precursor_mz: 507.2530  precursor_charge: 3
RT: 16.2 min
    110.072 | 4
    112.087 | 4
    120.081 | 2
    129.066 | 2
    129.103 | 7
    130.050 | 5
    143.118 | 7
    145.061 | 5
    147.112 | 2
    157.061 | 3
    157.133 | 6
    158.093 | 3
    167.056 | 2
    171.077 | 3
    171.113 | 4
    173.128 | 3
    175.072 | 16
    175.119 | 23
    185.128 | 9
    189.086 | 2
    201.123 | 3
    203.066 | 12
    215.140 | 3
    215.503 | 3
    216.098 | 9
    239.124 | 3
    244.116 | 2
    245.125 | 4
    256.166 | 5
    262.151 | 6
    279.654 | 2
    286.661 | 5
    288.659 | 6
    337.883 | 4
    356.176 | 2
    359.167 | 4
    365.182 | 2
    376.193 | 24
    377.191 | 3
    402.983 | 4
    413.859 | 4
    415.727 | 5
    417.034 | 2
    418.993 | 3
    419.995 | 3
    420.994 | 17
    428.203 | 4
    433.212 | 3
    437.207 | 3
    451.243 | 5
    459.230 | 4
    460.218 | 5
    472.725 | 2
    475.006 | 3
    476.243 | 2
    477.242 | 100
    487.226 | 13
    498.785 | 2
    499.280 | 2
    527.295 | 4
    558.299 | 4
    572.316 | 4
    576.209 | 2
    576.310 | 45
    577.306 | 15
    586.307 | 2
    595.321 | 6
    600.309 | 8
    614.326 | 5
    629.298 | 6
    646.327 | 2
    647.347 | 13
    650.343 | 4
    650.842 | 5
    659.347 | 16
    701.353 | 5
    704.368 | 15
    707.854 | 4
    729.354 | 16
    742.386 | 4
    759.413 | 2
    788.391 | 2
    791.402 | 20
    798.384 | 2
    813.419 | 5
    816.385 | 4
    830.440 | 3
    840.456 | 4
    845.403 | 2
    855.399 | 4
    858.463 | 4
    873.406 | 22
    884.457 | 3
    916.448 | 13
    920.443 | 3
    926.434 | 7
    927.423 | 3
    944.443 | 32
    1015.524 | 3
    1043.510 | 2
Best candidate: DSQRLESGAVTNSR (prob. 99%)
Modifications: none; Formula: C59H102N22O25; Monoisotopic mass: 1518.7386 Da; Precursor error: -1.0 ppm; Bonds covered: 12 of 13; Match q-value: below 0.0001; Source protein: Uncharacterized protein (FRAAL2220, Q0RNL7); Organism: Frankia alni; Residues whose order the peaks leave open: D1-S2
Identified fragments: 477.24 = y4, 576.31 = y5, 944.44 = b9, 376.19 = y3, 175.12 = y1, 873.41 = b8, 791.40 = y8, 729.35 = b6, 659.35 = y12++, 175.07 = a2, 704.37 = y7, 487.23 = b4, 916.45 = a9, 647.35 = y6, 203.07 = b2, 216.10 = internal SQ, 600.31 = b5, 926.43 = b9-H2O, 143.12 = internal AV-CO, 262.15 = y2, 288.66 = y5++, 595.32 = y11++, 701.35 = a6, 650.84 = y12-H2O++ isotope, 145.06 = internal SG, 460.22 = y4-NH3, 359.17 = y3-NH3, 112.09 = Imm-R-NH3, 527.30 = internal QRLE, 171.11 = internal AV, 855.40 = b8-H2O, 459.23 = y4-H2O, 572.32 = a5, 816.39 = b7, 650.34 = y12-H2O++, 558.30 = y5-H2O, 245.13 = y2-NH3, 428.20 = b8-H2O++, 201.12 = internal VT, 173.13 = internal VT-CO, 1015.52 = y10-H2O, 239.12 = y4++, 437.21 = b8++, 920.44 = y9, 158.09 = y1-NH3, 927.42 = b9-NH3, 129.07 = internal GA, 1043.51 = b10, 586.31 = y11-H2O++, 365.18 = b6++, 244.12 = b4++, 472.73 = b9++, 788.39 = a7, 356.18 = b6-H2O++, 279.65 = y5-H2O++

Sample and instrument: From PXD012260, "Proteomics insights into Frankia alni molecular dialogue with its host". Sampled organism(s): Frankia alni ACN14a. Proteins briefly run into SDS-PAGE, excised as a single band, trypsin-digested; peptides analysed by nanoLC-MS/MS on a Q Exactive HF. Sample details: strain: ACN14a. The proteins were cleaved with trypsin.